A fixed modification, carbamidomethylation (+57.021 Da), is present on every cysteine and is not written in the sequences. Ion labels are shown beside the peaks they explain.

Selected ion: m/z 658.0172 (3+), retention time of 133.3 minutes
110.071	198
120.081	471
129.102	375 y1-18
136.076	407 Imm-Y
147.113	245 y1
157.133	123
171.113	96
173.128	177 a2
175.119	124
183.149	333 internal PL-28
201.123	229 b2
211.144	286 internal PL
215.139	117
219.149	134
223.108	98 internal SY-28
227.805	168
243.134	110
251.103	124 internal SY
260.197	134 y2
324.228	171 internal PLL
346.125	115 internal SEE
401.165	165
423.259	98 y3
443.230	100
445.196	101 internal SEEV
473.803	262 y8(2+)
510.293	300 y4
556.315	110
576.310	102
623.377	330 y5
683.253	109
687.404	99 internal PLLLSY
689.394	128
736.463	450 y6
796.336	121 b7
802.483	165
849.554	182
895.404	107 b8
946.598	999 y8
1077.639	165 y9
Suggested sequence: ISSYSEEVMPLLLSYLK - 99%
Modified residues: none
Chemical formula: C91H146N18O28S
Precursor mass error: +1.2 ppm
Share of listed intensity explained: 69%
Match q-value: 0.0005
Cleavage: one end was not made by the enzyme
Residues the ladder does not order: I1-S2, S3-E7, P10-L11

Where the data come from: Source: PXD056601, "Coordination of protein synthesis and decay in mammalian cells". Species: Mus musculus. The proteins had been digested by trypsin. Spectra were recorded on Orbitrap Exploris 480 using HCD fragmentation.